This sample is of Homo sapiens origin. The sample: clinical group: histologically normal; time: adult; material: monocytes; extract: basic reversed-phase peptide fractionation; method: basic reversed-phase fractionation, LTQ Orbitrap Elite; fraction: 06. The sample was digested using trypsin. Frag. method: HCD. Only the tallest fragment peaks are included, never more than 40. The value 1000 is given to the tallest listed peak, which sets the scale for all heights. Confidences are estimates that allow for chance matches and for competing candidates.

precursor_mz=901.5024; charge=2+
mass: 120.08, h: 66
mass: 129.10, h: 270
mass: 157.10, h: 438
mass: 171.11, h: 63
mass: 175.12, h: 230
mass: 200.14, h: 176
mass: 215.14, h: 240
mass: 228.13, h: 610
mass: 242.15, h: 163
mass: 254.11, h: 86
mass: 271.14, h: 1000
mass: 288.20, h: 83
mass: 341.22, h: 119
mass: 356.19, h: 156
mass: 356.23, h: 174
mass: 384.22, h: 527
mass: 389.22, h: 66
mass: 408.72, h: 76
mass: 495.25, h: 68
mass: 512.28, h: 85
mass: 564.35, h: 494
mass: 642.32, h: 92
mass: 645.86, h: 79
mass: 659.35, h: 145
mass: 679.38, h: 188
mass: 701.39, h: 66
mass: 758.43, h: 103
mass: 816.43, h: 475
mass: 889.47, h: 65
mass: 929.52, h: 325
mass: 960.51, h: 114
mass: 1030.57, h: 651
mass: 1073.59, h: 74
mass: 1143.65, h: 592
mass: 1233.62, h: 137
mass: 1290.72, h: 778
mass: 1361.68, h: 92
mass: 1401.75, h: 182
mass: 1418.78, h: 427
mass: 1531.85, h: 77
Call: [Carbamyl]-LNLQFLTLHDYLLR
Estimated probability: 99%
Precursor mass error: +0.9 ppm; Explained intensity: 91%
Assignments: imm. F at 120.08, a1 at 129.10, b1 at 157.10, y1 at 175.12, int NL-28 at 200.14, int LT at 215.14, int NL at 228.13, int LQ at 242.15, b2-17 at 254.11, b2 at 271.14, y2 at 288.20, int NLQ at 356.19, a3 at 356.23, b3 at 384.22, int LQF at 389.22, b4-17 at 495.25, b4 at 512.28, y4 at 564.35, b5-17 at 642.32, y10^2+ at 645.86, b5 at 659.35, y5 at 679.38, y6 at 816.43, y7 at 929.52, y8 at 1030.57, y9 at 1143.65, y10 at 1290.72, y11-17 at 1401.75, y11 at 1418.78, y12 at 1531.85